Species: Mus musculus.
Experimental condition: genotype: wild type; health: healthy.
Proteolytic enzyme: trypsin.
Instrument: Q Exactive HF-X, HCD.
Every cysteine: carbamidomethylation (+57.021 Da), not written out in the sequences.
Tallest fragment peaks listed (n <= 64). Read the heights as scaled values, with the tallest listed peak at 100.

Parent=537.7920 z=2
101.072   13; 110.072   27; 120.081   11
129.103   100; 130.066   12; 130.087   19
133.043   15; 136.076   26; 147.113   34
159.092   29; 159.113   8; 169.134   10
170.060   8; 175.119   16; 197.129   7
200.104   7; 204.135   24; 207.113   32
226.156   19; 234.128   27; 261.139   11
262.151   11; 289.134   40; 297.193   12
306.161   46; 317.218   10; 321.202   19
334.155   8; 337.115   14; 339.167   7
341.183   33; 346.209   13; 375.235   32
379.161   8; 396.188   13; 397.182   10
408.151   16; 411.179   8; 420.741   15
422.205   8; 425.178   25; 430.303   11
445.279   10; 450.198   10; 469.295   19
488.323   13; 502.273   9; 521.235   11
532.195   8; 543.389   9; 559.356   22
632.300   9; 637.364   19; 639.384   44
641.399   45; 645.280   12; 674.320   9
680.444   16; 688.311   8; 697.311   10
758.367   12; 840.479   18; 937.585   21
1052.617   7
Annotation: imm. H = 110.072; y1-H2O = 129.103; y1-NH3 = 130.087; imm. C(cam) = 133.043; imm. Y = 136.076; y1 = 147.113; y2 = 204.135; a2 = 207.113; y3 = 317.218; internal CHI = 411.179; y7^2 = 420.741; y4 = 430.303; y8^2 = 502.273; b4 = 532.195; y5 = 543.389; b5 = 645.280; y6 = 680.444; b6 = 758.367; y7 = 840.479
Rank 1: AYCHILLGK
How sure: 0.99
Theoretical neutral mass: 1073.5692 Da | Precursor error: +0.2 ppm | Backbone bonds with an ion: 8 of 8 | Protein match: Protein SGT1 homolog (Sugt1, Q9CX34) | Residues: 52-60 | Observed mass: 1073.569 Da
Probably mixed in: WFPKDPAKPVVAQK, 3+, precursor 537.64. Ions: b2 = 334.155; y3 = 346.209; y4 = 445.279; y6 = 641.399; y9 = 937.585